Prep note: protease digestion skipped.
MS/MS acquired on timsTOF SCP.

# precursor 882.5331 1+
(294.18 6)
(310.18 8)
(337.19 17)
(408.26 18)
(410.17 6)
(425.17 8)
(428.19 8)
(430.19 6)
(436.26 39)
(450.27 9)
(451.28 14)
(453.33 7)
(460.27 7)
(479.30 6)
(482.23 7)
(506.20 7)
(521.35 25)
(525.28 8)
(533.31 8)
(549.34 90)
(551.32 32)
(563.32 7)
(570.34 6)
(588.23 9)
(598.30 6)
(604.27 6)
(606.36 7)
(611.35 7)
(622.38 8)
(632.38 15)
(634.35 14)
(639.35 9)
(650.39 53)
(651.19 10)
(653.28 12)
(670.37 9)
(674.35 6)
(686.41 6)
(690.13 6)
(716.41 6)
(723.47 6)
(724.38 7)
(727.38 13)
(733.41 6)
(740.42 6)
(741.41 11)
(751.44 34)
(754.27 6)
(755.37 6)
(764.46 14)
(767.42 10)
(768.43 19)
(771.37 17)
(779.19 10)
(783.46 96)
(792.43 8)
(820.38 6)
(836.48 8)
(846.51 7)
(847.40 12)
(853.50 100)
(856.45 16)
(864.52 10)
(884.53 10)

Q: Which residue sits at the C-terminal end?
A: It is leucine or isoleucine (L/I).

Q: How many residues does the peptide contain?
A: 9 residues in total.

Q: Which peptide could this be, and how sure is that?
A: VPPAAITTL (99%)

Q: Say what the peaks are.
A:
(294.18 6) b(3)
(310.18 8) ?
(337.19 17) internal-PPAA
(408.26 18) a(5)
(410.17 6) ?
(425.17 8) ?
(428.19 8) ?
(430.19 6) ?
(436.26 39) b(5)
(450.27 9) internal-PPAAI
(451.28 14) ?
(453.33 7) ?
(460.27 7) ?
(479.30 6) ?
(482.23 7) ?
(506.20 7) ?
(521.35 25) a(6)
(525.28 8) ?
(533.31 8) ?
(549.34 90) b(6)
(551.32 32) internal-PPAAIT
(563.32 7) ?
(570.34 6) ?
(588.23 9) ?
(598.30 6) ?
(604.27 6) ?
(606.36 7) ?
(611.35 7) ?
(622.38 8) ?
(632.38 15) b(7)-H2O
(634.35 14) ?
(639.35 9) ?
(650.39 53) b(7)
(651.19 10) ?
(653.28 12) ?
(670.37 9) ?
(674.35 6) ?
(686.41 6) y(7)
(690.13 6) ?
(716.41 6) ?
(723.47 6) ?
(724.38 7) ?
(727.38 13) ?
(733.41 6) b(8)-H2O
(740.42 6) ?
(741.41 11) ?
(751.44 34) b(8)
(754.27 6) ?
(755.37 6) ?
(764.46 14) ?
(767.42 10) ?
(768.43 19) ?
(771.37 17) ?
(779.19 10) ?
(783.46 96) y(8)
(792.43 8) ?
(820.38 6) ?
(836.48 8) ?
(846.51 7) ?
(847.40 12) ?
(853.50 100) ?
(856.45 16) ?
(864.52 10) p-H2O
(884.53 10) ?

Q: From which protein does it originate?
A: Dedicator of cytokinesis protein 7 (DOCK7, Q96N67), residues 317 to 325.

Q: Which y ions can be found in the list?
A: y7 and y8.

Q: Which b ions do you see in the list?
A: b3, b5, b6, b7 and b8.

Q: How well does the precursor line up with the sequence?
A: The error is +4.1 ppm, given a calculated m/z of 882.5295.